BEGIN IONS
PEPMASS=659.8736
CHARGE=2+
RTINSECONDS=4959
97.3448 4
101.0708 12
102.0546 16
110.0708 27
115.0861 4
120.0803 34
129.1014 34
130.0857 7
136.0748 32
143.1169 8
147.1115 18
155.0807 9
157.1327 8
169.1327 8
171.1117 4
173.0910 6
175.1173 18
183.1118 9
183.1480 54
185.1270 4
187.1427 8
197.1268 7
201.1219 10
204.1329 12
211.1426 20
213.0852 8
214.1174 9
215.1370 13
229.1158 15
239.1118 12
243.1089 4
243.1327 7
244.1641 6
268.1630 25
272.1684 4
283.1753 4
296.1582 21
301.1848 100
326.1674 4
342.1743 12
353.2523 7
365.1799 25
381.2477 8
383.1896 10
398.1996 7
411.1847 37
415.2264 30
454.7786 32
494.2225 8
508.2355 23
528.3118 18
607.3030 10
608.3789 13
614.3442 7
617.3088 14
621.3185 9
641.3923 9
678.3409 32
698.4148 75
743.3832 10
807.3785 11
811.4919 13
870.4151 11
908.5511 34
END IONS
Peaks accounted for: 147.1115 y1 +K, 204.1329 y2 +G, 301.1848 y3 +P, 415.2264 y4 +N, 528.3118 y5 +L, 641.3923 y6 +L, 698.4148 y7 +G, 811.4919 y8 +L, 908.5511 y9 +P, 454.7786 y9^2, 296.1582 b3 +[Gln->pyro-Glu]-QAL, 411.1847 b4 +D, 508.2355 b5 +P, 621.3185 b6 +L, 678.3409 b7 +G, 129.1014 y1-H2O, 130.0857 y1-NH3, 283.1753 y3-H2O, 398.1996 y4-NH3, 155.0807 a2, 268.1630 a3, 383.1896 a4, 143.1169 LG-CO internal, 157.1327 AL-CO internal, 171.1117 LG internal, 183.1480 PL-CO internal, 185.1270 AL internal, 201.1219 LD-CO internal, 211.1426 PL internal, 213.0852 DP internal, 229.1158 LD internal, 326.1674 LDP internal, 381.2477 PLGL internal, 101.0708 imm Q
Candidate sequences:
1. [Gln->pyro-Glu]-QALDPLGLLNPGK (0.99)
Molecular formula: C60H99N15O18
Mass error: +2.6 ppm
Intensity explained: 67%
Stretches of unproven order: Q1-L3

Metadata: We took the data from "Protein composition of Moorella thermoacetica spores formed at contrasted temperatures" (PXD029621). The sample material stems from Moorella thermoacetica ATCC 39073. The sample: strain: ATCC 39073; material: spores; treatment: sporulation at 55 °C; medium: meat liver agar; extract: total spore protein extract. For digestion, trypsin was used. The measurements used Exactive Plus as the mass spectrometer and HCD for fragmentation.